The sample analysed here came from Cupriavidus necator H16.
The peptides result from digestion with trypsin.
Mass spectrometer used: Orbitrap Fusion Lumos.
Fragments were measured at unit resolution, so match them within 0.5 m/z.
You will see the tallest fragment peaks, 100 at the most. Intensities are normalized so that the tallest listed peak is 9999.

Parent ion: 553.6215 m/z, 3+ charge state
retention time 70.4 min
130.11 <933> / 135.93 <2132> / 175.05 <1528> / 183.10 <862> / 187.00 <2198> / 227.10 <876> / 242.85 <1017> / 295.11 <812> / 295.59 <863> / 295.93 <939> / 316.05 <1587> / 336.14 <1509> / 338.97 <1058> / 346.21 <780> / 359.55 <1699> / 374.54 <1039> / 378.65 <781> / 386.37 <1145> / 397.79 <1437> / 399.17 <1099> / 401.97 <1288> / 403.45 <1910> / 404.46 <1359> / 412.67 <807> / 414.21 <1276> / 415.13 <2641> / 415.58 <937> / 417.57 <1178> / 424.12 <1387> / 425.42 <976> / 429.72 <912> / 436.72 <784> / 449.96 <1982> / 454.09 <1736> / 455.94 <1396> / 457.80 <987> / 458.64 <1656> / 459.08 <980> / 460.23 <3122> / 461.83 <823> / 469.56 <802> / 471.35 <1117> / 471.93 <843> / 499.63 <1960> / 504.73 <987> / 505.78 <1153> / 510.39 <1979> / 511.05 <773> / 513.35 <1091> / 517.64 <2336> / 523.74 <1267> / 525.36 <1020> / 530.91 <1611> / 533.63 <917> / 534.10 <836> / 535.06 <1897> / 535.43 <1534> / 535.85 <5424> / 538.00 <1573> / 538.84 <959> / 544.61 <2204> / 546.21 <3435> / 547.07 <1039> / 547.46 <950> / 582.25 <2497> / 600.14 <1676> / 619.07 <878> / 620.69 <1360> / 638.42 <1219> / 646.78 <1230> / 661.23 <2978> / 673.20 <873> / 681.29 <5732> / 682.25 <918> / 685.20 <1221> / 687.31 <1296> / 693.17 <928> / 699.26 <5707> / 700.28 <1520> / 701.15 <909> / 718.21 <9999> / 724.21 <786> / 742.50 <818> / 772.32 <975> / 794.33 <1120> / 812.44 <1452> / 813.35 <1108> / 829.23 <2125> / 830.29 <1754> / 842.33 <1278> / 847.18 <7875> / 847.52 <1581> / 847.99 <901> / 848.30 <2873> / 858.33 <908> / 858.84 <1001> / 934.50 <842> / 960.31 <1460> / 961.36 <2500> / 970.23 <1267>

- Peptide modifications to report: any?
  The answer is no.

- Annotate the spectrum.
  y1 +R 175.05, y3 +FH 459.08, y4 +S 546.21, y5 +D 661.23, y6 +G 718.21, y7 +E 847.18, y7++ 424.12, y8 +I 960.31, y12++ 687.31, b2 +EG 187.00, b4 +VK 414.21, b7 +SVV 699.26, b8 +I 812.44, b9++ +E 471.35, y2-NH3 295.11, b6-H2O 582.25, b7-H2O 681.29, y4 iso1 547.07, b7-H2O iso1 682.25

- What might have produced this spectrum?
  EGVKSVVIEGDSFHR
Conf.: 0.99

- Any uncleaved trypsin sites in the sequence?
  Number missed: 1, directly after K4.

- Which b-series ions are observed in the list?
  b2, b4, b7, b8 and b9.

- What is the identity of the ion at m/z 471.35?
  m/z 471.35: b9++, the first 9 residues (EGVKSVVIE), charge 2+.